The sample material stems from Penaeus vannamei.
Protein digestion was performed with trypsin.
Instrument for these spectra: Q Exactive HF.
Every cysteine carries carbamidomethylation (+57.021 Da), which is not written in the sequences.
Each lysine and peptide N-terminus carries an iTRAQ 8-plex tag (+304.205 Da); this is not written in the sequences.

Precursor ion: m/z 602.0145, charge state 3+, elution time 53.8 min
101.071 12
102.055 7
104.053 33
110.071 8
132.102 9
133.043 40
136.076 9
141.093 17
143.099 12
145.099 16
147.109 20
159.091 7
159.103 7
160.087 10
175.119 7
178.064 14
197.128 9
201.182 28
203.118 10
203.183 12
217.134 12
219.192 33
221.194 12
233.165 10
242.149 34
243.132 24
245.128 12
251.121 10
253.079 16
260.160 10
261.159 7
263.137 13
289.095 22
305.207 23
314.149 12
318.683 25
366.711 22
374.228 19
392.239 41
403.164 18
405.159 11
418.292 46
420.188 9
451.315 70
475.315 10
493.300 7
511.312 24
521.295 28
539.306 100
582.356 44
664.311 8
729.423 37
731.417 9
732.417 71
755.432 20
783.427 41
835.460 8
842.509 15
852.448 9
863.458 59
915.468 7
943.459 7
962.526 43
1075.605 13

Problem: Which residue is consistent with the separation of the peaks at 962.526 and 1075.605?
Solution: The two peaks differ by 113.079; this matches leucine or isoleucine (L/I), residue mass 113.084.

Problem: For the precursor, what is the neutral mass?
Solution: 1803.022 Da, the result of (m/z minus 1.00728) times 3.

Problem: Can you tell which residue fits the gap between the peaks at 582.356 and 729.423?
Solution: The match is phenylalanine (F): gap 147.067, residue mass 147.068.

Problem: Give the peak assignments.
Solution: 451.315 y1 +K, 582.356 y2 +M, 729.423 y3 +F, 842.509 y4 +I, 418.292 b1 +L, 475.315 b2 +G, 732.417 b4 +QE, 863.458 b5 +M, 962.526 b6 +V, 1075.605 b7 +I, 835.460 a5, 101.071 immonium Q, 102.055 immonium E, 104.053 immonium M

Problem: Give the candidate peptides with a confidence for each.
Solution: LGQEMVIFMK, probability 0.99

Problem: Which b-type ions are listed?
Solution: b1, b2, b4, b5, b6 and b7.

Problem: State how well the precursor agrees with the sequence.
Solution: The deviation from the calculated m/z of 602.0155 is -1.7 ppm.